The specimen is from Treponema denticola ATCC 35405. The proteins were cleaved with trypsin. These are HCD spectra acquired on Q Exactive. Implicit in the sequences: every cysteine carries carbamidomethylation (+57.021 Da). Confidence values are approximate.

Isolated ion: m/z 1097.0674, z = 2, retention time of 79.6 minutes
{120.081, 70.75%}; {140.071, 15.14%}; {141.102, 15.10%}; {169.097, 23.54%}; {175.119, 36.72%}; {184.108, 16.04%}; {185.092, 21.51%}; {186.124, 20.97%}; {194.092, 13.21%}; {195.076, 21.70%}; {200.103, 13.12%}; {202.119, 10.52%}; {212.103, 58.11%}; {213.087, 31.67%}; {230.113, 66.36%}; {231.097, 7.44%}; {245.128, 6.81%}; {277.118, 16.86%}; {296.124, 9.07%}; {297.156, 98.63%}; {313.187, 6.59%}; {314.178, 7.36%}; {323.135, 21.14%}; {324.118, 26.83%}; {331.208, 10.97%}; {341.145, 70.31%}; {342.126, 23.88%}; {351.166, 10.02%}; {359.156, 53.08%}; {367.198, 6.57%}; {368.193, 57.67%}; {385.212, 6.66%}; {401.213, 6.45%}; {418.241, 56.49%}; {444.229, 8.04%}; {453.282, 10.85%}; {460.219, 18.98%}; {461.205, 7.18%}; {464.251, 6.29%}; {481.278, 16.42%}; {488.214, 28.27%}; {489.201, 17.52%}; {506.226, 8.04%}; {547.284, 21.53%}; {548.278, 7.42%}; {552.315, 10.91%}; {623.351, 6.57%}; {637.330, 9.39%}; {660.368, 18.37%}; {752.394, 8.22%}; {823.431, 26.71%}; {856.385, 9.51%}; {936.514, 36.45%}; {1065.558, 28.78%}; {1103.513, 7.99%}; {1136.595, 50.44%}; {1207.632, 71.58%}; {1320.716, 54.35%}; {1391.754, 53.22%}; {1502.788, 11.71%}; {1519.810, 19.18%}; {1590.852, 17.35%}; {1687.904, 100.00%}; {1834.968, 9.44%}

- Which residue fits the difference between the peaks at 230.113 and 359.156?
  Observed 129.043, residue mass 129.043, matched to glutamate (E).

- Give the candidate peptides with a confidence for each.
  - QTEFPAQALAAELYIESGVR	firm

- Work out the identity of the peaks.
  120.081 imm(F), 141.102 internal PA-28, 169.097 internal PA, 175.119 y1, 200.103 internal AQ, 202.119 a2, 212.103 b2-18, 213.087 b2-17, 230.113 b2, 231.097 internal TE, 245.128 internal FP, 277.118 internal EF, 297.156 internal PAQ, 313.187 internal QAL, 331.208 y3, 341.145 b3-18, 342.126 b3-17, 359.156 b3, 368.193 internal PAQA, 401.213 y4-17, 418.241 y4, 481.278 internal PAQAL, 488.214 b4-18, 489.201 b4-17, 506.226 b4, 547.284 y5, 552.315 internal PAQALA, 660.368 y6, 823.431 y7, 856.385 b8-17, 936.514 y8, 1065.558 y9, 1136.595 y10, 1207.632 y11, 1320.716 y12, 1391.754 y13, 1502.788 y14-17, 1519.810 y14, 1590.852 y15, 1687.904 y16, 1834.968 y17

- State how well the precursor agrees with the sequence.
  A theoretical m/z of 1097.0630 puts the error at +4.1 ppm.

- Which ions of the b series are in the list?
  b2, b3 and b4.

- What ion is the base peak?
  At m/z 1687.904: y16, corresponding to the last 16 residues (PAQALAAELYIESGVR), charge 1+.